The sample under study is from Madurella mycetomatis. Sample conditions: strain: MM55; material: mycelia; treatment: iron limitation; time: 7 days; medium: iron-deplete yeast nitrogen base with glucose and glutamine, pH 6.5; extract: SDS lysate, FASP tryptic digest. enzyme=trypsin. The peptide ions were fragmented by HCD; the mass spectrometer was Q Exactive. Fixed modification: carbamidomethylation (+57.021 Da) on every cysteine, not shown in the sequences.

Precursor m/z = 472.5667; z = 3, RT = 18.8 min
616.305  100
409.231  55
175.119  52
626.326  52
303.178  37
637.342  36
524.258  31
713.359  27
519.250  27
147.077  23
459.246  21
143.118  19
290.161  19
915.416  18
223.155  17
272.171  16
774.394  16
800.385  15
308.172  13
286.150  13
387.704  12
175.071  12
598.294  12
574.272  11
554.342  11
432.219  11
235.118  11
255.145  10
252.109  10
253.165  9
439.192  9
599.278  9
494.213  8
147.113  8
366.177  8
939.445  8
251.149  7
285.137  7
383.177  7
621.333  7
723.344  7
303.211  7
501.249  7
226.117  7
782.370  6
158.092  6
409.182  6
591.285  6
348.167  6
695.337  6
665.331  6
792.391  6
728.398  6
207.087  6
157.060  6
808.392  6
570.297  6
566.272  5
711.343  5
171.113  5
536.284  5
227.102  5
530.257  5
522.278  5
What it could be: {"SSGLRPSDPSEQR": "high"}
Mods: none; Formula: C56H94N20O23; Precursor error: -1.3 ppm; Share of listed intensity explained: 38%; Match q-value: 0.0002; Protein match: Protein SDS23 (MMYC01_207966, A0A175VV60); Position in protein: 456-468; Protein's organism: Madurella mycetomatis; Neutral mass: 1414.678 Da
Assigned peaks: {"a2": 147.077, "b2-H2O": 157.060, "y1-NH3": 158.092, "b2": 175.071, "y1": 175.119, "y2-NH3": 286.150, "y2": 303.178, "y3": 432.219, "y4-H2O": 501.249, "y4": 519.250, "y5-H2O": 598.294, "y5-NH3": 599.278, "y5": 616.305, "b8-H2O": 782.370, "b8": 800.385, "y8": 915.416}